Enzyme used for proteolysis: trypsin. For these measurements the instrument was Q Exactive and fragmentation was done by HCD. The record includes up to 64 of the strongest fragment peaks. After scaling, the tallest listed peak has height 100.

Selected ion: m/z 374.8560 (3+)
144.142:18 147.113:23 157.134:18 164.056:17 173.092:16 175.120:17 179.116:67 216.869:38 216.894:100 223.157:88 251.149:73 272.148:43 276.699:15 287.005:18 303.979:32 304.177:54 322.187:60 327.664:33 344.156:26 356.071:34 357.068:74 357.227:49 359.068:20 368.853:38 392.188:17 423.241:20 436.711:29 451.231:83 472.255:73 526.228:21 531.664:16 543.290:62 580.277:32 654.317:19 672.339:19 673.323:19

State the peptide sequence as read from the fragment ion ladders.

Precursor at m/z 374.8560 and 3+, hence neutral mass 1121.546 Da.

y series, reading in from the C-terminus, initial value water plus a proton (19.018):
y1 175.120: +156.102 = R
y2 322.187: +147.067 = F
y3 451.231: +129.044 = E
y4 580.277: +129.046 = E
From: last y ion; to: whole peptide (MH+); difference: 542.28 = an unresolved gap

The b ions, taken from the N-terminus, build up from a proton (1.007):
b? 344.156: +343.149 = an unresolved gap
b? 472.255: +128.099 = K
b? 543.290: +71.035 = A
b? 672.339: +129.049 = E
From: last b ion; to: whole peptide (MH+ - H2O); difference: 432.20 = an unresolved gap

Together the steps give (343.149 Da)KAEEFR, with each open stretch written as its mass.

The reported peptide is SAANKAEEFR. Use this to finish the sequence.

343.149: SAAN, 343.149 by calculation
Calculated mass 1121.547 Da; observed 1121.546 Da.

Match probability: 98%
Peak identities: 451.23 y3+, 472.26 b5+, 543.29 b6+, 322.19 y2+, 304.18 y2-H2O+, 272.15 b6++, 368.85 parent-H2O+++, 327.66 b7-H2O++, 580.28 y4+, 344.16 b4+, 654.32 b7-H2O+, 672.34 b7+, 175.12 y1+, 392.19 b8-H2O++